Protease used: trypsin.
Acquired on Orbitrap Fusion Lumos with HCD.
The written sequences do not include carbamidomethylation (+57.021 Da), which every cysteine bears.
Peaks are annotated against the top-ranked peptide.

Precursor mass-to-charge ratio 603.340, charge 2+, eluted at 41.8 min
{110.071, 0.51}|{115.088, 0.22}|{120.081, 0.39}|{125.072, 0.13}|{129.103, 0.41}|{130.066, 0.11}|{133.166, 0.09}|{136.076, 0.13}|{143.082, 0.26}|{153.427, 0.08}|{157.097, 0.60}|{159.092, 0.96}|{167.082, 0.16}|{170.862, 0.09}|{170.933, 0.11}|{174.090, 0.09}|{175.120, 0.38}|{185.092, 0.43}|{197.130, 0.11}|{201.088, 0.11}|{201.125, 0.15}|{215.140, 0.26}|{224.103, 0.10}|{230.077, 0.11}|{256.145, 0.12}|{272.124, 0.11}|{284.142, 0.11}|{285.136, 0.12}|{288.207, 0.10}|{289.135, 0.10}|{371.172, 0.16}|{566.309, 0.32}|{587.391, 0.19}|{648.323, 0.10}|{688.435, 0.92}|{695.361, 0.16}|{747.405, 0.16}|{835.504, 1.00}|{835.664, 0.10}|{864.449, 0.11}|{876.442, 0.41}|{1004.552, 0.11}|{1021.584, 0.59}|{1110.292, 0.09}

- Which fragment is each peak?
  * 835.504 = y_7
* 159.092 = Imm-W
* 688.435 = y_6
* 157.097 = a_2
* 1021.584 = y_8
* 185.092 = b_2
* 120.081 = Imm-F
* 175.120 = y_1
* 587.391 = y_5
* 371.172 = b_3
* 167.082 = b_2-18
* 201.125 = internal-SL
* 256.145 = internal-PW-28
* 284.142 = internal-PW
* 1004.552 = y_8-17

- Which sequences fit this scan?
  SPWFTSLVLR, firm

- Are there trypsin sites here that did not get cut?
  Missed cleavages: none.

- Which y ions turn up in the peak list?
  y1, y5, y6, y7 and y8.

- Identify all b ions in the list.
  b2 and b3.

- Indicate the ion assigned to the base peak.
  That's y_7 at m/z 835.504, in other words the last 7 residues (FTSLVLR), charge 1+.